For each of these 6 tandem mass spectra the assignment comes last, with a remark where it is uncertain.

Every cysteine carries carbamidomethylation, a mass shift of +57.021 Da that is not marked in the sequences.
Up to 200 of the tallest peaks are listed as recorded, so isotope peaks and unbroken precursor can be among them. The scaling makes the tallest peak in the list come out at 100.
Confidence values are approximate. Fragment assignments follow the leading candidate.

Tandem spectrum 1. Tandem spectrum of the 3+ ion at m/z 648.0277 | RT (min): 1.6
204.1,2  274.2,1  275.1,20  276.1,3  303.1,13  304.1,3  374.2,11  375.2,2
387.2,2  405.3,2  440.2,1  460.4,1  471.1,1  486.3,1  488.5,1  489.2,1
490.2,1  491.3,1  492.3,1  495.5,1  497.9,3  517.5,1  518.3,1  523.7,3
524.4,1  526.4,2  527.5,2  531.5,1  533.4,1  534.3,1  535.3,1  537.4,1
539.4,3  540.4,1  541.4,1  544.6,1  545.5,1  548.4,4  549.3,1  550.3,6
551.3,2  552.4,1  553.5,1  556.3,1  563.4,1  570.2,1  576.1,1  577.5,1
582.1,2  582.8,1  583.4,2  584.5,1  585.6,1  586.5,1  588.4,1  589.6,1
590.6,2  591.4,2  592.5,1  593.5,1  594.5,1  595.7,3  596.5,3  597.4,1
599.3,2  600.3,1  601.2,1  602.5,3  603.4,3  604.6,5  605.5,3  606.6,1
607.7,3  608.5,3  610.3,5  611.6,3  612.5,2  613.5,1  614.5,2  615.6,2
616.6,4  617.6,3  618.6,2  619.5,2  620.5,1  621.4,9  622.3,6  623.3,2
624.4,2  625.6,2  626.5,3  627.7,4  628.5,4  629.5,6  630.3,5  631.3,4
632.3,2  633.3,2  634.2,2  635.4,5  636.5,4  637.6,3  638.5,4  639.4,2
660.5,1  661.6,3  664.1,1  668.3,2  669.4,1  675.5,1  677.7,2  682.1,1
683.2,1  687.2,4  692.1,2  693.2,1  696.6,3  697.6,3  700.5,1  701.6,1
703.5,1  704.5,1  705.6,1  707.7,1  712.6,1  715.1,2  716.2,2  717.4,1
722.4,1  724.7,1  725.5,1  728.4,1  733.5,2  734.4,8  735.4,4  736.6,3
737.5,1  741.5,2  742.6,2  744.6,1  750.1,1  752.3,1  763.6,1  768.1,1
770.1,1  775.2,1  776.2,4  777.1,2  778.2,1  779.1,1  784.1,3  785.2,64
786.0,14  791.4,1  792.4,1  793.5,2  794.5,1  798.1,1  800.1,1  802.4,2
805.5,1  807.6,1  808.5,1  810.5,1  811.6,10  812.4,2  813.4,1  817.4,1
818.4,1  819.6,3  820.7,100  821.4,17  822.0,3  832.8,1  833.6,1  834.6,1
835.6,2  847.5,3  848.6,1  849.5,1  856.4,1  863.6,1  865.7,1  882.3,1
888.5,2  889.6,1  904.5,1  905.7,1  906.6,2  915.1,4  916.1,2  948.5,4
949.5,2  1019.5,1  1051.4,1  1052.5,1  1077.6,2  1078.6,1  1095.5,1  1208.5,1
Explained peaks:
550.3 → y4
621.4 → y5
734.4 → y6
847.5 → y7
948.5 → y8
785.2 → y14(2+)
820.7 → y15(2+)
303.1 → b2
374.2 → b3
497.9 → b9(2+)
548.4 → b10(2+)
811.6 → y15-H2O(2+)
275.1 → a2
375.2 → b3+i
551.3 → y4+i
735.4 → y6+i
848.6 → y7+i
949.5 → y8+i
Match: [Delta:H(2)C(2)]-IYAPVGTHETLLAYLVR
Conf.: 0.70
Also possible: nothing close
Precursor neutral mass: 1941.061 Da

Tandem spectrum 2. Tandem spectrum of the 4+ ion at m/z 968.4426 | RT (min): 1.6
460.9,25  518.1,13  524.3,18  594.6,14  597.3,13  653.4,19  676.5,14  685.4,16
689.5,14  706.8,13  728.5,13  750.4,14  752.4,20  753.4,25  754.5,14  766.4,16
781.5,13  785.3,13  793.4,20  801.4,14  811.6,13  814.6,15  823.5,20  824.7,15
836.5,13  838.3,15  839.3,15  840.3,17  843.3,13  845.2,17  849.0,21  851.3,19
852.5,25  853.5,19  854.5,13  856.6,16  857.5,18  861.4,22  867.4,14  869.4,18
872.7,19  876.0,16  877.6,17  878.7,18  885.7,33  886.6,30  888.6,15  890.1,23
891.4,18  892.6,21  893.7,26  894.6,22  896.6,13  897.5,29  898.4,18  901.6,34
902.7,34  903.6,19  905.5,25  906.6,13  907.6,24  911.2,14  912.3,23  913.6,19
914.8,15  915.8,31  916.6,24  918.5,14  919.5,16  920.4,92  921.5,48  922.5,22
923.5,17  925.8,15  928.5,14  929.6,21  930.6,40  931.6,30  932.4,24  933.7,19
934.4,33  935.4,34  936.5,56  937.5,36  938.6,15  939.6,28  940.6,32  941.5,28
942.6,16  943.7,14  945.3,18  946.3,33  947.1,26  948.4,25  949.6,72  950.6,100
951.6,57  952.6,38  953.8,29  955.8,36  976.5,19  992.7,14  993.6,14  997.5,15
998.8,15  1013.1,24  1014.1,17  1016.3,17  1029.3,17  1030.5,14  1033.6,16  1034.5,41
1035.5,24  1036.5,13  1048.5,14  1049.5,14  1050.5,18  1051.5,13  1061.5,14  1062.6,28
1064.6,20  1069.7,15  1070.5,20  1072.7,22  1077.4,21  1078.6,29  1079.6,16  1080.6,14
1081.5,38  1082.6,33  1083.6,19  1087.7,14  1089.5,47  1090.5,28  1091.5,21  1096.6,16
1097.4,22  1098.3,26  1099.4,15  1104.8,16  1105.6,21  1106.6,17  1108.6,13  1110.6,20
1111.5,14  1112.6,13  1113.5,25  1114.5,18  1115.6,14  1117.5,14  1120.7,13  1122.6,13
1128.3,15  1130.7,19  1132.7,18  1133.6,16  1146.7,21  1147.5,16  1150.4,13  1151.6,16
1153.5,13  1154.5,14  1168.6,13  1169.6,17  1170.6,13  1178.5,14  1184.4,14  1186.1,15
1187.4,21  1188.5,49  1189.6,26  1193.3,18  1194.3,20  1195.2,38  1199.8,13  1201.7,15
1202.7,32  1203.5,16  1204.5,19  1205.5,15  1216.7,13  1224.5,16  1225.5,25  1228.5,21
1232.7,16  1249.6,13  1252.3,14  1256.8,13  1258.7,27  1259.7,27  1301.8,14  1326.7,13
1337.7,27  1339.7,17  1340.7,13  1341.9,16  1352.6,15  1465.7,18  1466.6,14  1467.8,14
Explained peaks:
524.3 → y4
653.4 → y5
766.4 → y6
950.6 → y8
1064.6 → y9
920.4 → y15(2+)
1259.7 → y21(2+)
861.4 → b8
976.5 → b9
1089.5 → b10
1188.5 → b11
1153.5 → y19(2+) or b20(2+)
951.6 → y8+i
1090.5 → b10+i
1189.6 → b11+i
Match: AYGINDVQDIVYN[Deamidated]PSYDTLYQEELNPSLEGYER with an M+2 precursor
Conf.: 0.30
Also possible: AYGINDVQDIVYNPSYDTLYQ[Deamidated]EELNPSLEGYER with an M+2 precursor, probability 0.25; AYGINDVQDIVYNPSYDTLYQEELNPSLEGYER with an M+3 precursor, probability 0.15; AYGINDVQDIVYNPSYDTLYQEELN[Deamidated]PSLEGYER with an M+2 precursor, probability 0.15
The extra dalton could be deamidation or an isotope peak.
Precursor neutral mass: 3869.741 Da (M+2 peak)

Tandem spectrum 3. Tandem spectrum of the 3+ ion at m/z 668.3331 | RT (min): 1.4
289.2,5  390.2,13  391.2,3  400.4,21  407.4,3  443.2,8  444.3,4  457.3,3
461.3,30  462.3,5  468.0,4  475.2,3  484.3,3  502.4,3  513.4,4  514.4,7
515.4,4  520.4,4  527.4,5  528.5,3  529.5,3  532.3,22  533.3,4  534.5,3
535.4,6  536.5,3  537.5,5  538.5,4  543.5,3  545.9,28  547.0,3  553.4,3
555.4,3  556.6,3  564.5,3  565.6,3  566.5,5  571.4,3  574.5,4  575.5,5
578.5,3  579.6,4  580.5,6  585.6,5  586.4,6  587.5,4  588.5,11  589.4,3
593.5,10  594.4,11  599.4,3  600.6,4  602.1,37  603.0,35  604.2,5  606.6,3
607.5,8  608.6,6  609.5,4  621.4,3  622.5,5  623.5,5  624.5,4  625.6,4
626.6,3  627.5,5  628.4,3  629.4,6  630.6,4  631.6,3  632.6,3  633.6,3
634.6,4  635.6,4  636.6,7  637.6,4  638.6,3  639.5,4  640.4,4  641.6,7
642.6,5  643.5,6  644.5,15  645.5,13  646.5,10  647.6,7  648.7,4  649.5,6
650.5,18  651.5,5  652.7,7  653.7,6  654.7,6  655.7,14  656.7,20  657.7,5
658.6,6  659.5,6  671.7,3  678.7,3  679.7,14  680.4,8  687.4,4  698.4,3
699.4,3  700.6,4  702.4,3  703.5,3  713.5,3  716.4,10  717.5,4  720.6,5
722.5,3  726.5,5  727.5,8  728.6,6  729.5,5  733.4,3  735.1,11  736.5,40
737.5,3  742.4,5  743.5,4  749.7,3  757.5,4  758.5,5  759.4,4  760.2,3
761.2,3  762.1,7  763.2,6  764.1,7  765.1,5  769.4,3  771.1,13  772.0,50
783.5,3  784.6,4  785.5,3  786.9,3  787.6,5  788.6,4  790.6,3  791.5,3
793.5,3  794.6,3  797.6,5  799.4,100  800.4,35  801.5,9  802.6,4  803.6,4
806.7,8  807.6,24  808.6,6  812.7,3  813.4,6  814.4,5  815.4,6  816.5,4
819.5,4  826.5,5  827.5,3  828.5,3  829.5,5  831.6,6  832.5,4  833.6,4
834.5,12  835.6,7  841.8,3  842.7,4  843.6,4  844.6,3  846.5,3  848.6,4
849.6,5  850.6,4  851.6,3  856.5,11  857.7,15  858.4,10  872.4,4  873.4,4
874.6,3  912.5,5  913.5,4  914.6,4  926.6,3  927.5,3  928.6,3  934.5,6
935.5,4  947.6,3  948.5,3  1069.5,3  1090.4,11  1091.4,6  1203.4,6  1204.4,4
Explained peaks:
289.2 → y2
390.2 → y3
461.3 → y4
532.3 → y5
716.4 → y7
1069.5 → b9
644.5 → b11(2+)
679.7 → b12(2+)
736.5 → b13(2+)
772.0 → b14(2+)
807.6 → b15(2+)
391.2 → y3+i
462.3 → y4+i
533.3 → y5+i
717.5 → y7+i
Match: HYP[Oxidation]LEADNIFAAIAATNR
Conf.: 0.35
Also possible: H[Oxidation]YPLEADNIFAAIAATNR, probability 0.35
Positional isomers that this scan does not fully resolve.
Precursor neutral mass: 2001.977 Da

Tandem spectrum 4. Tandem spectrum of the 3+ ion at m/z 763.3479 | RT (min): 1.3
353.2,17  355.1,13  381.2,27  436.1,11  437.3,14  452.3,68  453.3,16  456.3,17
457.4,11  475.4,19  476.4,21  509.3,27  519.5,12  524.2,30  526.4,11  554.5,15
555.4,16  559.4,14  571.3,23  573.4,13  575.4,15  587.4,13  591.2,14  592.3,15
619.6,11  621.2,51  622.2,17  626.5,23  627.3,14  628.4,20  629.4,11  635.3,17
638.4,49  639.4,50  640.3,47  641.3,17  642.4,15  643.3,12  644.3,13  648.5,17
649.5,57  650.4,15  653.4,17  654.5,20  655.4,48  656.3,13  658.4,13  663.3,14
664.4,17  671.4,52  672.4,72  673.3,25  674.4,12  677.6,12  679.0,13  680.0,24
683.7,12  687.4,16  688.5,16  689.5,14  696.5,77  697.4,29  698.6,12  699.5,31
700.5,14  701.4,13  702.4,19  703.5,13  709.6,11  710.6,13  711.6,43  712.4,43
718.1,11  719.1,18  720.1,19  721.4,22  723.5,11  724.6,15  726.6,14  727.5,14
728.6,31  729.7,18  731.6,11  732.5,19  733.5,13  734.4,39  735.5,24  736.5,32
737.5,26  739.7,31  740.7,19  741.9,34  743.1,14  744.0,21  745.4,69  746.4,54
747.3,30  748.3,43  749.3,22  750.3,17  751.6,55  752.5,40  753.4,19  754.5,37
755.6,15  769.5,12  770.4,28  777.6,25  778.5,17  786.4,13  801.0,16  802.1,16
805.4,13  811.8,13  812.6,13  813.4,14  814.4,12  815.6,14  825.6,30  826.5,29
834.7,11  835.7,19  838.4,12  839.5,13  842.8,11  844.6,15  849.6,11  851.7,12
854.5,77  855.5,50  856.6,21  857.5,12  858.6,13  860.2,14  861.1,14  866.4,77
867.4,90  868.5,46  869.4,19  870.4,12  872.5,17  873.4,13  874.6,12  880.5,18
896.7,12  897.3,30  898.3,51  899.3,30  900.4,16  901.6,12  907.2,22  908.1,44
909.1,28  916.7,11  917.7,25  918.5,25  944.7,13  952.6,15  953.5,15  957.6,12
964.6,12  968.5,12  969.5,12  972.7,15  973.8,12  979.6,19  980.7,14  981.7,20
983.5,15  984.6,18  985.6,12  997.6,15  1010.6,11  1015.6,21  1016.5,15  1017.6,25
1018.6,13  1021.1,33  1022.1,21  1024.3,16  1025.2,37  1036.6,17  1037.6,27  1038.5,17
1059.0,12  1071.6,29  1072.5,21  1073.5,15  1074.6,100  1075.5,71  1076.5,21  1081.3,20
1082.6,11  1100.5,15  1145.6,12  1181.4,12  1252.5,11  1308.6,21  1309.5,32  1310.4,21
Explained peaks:
475.4 → y4
638.4 → y5
751.6 → y6
866.4 → y7
979.6 → y8
1036.6 → y9
554.5 → y10(2+)
777.6 → y14(2+)
898.3 → b7
1181.4 → b10
1252.5 → b11
1309.5 → b12
655.4 → b12(2+)
711.6 → b13(2+)
1021.1 → b18(2+)
899.3 → b7+i
980.7 → y8+i
1310.4 → b12+i
Match: VN[Deamidated]EDEM[Oxidation]YPGEAGIDIYNLTK
Conf.: 0.50
Also possible: VNEDEM[Oxidation]YPGEAGIDIYN[Deamidated]LTK, probability 0.15; VNEDEM[Oxidation]YPGEAGIDIYNLTK with an M+1 precursor, probability 0.05
Precursor neutral mass: 2287.022 Da

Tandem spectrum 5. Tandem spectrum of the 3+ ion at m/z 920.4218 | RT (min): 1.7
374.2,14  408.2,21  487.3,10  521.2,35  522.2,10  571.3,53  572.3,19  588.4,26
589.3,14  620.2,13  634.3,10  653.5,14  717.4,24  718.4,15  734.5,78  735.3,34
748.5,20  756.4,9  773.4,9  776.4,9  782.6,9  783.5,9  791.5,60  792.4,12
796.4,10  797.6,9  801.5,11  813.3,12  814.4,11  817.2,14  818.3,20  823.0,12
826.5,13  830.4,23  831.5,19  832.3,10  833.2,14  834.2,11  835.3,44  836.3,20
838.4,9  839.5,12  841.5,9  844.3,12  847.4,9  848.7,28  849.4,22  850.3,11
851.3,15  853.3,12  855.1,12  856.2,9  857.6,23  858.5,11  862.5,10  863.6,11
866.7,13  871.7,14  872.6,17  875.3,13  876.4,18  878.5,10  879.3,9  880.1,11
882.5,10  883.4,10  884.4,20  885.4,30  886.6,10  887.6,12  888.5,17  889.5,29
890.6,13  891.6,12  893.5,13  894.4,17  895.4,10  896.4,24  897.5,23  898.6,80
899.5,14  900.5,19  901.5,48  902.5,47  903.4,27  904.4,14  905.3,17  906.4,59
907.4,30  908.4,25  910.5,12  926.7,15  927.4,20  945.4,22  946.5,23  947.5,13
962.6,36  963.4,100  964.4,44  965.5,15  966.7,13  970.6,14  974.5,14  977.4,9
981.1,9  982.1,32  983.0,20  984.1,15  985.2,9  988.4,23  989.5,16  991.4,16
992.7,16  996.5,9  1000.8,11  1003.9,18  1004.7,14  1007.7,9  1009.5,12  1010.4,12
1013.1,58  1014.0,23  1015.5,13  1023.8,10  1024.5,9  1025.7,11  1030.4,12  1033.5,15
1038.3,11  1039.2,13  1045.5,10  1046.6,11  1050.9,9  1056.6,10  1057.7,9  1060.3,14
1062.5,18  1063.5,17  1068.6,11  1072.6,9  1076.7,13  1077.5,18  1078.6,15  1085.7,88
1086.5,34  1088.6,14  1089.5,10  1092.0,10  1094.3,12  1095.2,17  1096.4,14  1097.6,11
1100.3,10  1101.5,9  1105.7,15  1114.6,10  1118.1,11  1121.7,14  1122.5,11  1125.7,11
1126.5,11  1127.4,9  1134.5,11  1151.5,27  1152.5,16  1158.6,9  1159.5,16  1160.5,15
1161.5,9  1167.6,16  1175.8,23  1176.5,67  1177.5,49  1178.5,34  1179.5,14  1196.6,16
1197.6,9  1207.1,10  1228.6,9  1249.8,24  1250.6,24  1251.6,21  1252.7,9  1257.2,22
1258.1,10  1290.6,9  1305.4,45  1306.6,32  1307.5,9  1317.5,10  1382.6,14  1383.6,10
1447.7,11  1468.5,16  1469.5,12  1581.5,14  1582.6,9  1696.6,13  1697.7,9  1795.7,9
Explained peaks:
408.2 → y3
571.3 → y4
835.3 → y6
906.4 → y7
963.4 → y8
1062.5 → y9
1177.5 → y10
1290.6 → y11
841.5 → y14(2+)
1105.7 → y19(2+)
1077.5 → b10
1176.5 → b11
1305.4 → b12
1468.5 → b13
791.5 → b14(2+)
1795.7 → b16
898.6 → b16(2+)
962.6 → b18(2+)
1013.1 → b19(2+)
945.4 → y8-H2O
1085.7 → b20-H2O(2+)
521.2 → a5
734.5 → y5 or b13(2+)
1159.5 → b11-NH3 or y10-H2O
572.3 → y4+i
836.3 → y6+i
907.4 → y7+i
1078.6 → b10+i
1178.5 → y10+i
1469.5 → b13+i
Match: NLGTYGDQDLVEYIDVGATYYFNK with an M+1 precursor
Conf.: 0.40
Also possible: NLGTYGDQ[Deamidated]DLVEYIDVGATYYFNK, probability 0.20; N[Deamidated]LGTYGDQDLVEYIDVGATYYFNK, probability 0.20
Precursor neutral mass: 2758.244 Da (M+1 peak)

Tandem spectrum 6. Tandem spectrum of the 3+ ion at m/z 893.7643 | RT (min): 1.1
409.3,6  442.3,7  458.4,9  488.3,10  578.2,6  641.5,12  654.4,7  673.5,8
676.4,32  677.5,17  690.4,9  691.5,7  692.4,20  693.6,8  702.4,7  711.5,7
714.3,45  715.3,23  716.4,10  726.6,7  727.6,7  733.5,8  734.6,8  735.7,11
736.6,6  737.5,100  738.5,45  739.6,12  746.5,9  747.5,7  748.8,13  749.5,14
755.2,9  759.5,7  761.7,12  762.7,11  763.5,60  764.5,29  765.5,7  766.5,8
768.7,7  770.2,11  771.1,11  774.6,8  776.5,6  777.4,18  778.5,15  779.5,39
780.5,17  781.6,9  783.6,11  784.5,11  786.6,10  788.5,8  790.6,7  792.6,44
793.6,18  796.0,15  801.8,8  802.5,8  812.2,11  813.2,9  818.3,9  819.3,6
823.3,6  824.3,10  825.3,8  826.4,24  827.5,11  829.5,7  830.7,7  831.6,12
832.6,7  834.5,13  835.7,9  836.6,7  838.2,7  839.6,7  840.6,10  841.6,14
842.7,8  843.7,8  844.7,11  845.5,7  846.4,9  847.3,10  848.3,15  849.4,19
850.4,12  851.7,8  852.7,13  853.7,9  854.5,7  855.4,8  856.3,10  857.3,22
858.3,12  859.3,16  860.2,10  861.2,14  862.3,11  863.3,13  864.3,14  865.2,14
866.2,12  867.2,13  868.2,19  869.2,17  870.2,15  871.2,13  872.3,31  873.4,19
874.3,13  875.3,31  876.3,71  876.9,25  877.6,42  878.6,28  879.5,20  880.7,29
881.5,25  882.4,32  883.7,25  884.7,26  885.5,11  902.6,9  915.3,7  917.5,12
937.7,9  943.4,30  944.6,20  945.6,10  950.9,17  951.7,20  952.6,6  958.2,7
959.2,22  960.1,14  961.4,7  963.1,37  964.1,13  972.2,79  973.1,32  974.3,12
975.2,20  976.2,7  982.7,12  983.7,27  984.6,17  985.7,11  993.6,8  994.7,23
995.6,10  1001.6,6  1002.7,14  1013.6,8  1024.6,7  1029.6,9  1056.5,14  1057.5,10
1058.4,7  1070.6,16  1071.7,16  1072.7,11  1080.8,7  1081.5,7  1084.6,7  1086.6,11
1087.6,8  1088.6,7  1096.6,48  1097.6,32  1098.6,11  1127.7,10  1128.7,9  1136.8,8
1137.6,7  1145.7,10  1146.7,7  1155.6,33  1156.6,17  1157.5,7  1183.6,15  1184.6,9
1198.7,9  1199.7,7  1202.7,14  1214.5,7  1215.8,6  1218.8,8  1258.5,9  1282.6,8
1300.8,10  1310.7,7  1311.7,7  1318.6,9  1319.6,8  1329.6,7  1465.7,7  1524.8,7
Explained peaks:
409.3 → y3
692.4 → y6
779.5 → y7
1029.6 → y9
1086.6 → y10
1214.5 → y11
1524.8 → y13
983.7 → y18(2+)
737.5 → y20(3+)
714.3 → b6
943.4 → b9
1056.5 → b10
1155.6 → b11
1318.6 → b12
1465.7 → b13
733.5 → b13(2+)
994.7 → b18(2+)
693.6 → y6+i
715.3 → b6+i
780.5 → y7+i
944.6 → b9+i
1057.5 → b10+i
1087.6 → y10+i
1156.6 → b11+i
1319.6 → b12+i
Match: ARNEQDGGDLVYFQGHISP[Oxidation]GIYAR
Conf.: 0.35
Also possible: ARNEQDGGDLVYFQGH[Oxidation]ISPGIYAR, probability 0.05
Positional isomers that this scan does not fully resolve.
Precursor neutral mass: 2678.271 Da

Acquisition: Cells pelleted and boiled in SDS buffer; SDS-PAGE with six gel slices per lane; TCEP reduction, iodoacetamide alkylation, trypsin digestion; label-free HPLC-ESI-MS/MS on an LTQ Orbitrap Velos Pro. For digestion, trypsin was used. Spectra were acquired on LTQ Orbitrap Velos. Low-resolution MS/MS; allow 0.5 m/z on fragment masses.